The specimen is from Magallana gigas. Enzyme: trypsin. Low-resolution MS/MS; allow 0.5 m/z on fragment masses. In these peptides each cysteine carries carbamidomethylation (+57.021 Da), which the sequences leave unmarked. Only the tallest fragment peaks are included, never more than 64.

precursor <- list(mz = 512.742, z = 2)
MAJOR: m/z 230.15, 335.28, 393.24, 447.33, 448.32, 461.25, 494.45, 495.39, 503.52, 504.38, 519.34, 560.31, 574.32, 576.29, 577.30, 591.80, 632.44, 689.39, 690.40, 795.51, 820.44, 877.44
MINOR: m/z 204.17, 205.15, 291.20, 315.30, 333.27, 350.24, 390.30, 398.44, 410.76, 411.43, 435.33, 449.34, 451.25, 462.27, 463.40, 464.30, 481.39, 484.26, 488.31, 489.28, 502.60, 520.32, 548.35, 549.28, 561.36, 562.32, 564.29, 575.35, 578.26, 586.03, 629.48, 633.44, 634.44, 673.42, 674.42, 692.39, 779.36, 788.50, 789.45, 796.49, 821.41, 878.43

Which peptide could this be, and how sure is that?
FGMDLQEGK
Match confidence: 99%

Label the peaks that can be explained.
y2 at 204.17; b2 at 205.15; y3 at 333.27; y7++ at 410.76; b4 at 451.25; y4 at 461.25; y4 13C at 462.27; precursor-H2O++ at 503.52; b5 at 564.29; y5 at 574.32; y5 13C at 575.35; y6 at 689.39; y6 13C at 690.40; b6 at 692.39; y7 at 820.44; y8 at 877.44

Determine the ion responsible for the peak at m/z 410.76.
The ion y7++ gives the peak at m/z 410.76; it corresponds to the last 7 residues (MDLQEGK), charge 2+.

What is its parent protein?
Endoplasmic reticulum-Golgi intermediate compartment protein 1 (A0A8W8J218), residues 154 to 162 (other genes whose proteins hold it: 1).

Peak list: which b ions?
b2, b4, b5 and b6.

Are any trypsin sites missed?
No.